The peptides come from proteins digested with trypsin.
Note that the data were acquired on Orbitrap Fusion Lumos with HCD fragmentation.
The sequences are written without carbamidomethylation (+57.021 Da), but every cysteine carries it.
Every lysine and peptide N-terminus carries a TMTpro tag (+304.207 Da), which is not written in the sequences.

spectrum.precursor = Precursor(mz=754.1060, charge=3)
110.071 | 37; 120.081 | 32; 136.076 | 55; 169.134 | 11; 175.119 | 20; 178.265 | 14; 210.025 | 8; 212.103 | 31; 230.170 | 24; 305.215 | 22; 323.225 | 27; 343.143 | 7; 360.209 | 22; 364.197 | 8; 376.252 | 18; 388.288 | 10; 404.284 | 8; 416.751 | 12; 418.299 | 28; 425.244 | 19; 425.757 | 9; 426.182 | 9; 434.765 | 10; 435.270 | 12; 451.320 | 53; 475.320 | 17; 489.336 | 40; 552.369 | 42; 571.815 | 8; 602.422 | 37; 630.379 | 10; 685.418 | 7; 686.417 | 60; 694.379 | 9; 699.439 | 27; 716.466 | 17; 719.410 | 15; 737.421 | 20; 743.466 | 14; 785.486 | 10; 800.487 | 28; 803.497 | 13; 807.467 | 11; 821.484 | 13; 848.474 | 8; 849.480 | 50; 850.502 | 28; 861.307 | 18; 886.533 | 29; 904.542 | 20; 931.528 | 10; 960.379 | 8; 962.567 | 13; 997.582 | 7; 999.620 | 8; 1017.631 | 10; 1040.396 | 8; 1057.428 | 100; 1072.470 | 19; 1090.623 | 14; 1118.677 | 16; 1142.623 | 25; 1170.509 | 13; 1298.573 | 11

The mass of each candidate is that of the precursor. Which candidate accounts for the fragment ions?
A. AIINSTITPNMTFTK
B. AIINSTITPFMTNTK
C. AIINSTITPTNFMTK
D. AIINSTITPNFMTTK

A.

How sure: strong, 90%
Ions assigned: 120.081 F immonium; 305.215 intact tag; 343.143 internal PNM; 376.252 b1+; 451.320 y1+; 489.336 b2+; 552.369 y2+; 571.815 y7++; 602.422 b3+; 699.439 y3+; 716.466 b4+; 785.486 b5-H2O+; 800.487 y4+; 803.497 b5+; 886.533 b6-H2O+; 904.542 b6+; 931.528 y5+; 999.620 b7-H2O+; 1017.631 b7+; 1118.677 b8+; 1142.623 y7+